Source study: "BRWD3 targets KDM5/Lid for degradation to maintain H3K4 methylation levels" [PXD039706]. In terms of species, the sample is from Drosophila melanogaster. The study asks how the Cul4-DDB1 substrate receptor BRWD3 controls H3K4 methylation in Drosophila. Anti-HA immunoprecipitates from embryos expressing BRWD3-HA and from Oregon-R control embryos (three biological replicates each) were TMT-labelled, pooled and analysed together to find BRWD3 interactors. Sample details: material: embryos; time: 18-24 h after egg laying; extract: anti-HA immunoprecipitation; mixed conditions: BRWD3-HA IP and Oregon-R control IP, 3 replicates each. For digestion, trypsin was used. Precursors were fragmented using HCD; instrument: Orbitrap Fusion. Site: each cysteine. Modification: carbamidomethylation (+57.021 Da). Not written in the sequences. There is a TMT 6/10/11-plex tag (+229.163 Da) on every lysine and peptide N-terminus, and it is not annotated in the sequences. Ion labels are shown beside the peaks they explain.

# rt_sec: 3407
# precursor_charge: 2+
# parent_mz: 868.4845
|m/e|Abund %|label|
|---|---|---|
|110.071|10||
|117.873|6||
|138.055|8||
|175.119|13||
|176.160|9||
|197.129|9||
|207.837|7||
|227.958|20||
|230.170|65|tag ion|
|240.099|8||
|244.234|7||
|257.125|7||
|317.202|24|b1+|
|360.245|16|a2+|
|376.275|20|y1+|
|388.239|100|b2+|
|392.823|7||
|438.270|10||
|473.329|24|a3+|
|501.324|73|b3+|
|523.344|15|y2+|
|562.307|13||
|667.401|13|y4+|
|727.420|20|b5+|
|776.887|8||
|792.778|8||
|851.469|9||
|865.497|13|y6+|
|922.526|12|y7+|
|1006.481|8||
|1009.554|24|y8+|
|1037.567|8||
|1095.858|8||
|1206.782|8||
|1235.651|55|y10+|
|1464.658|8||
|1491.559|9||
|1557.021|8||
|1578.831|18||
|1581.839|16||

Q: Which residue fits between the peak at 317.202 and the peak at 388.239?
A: Delta = 71.037; match: alanine (A) (residue mass 71.037).

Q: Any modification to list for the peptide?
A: Modifications to report: none.

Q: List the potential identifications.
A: SALPESGPTGSFK
Conf.: very high, 99%
Lower-ranked matches: none

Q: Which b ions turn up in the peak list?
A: b1, b2, b3 and b5.

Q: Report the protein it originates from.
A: Delta(3,5)-Delta(2,4)-dienoyl-CoA isomerase, mitochondrial (Dmel\CG9577, Q9W5W8), residues 29 to 41.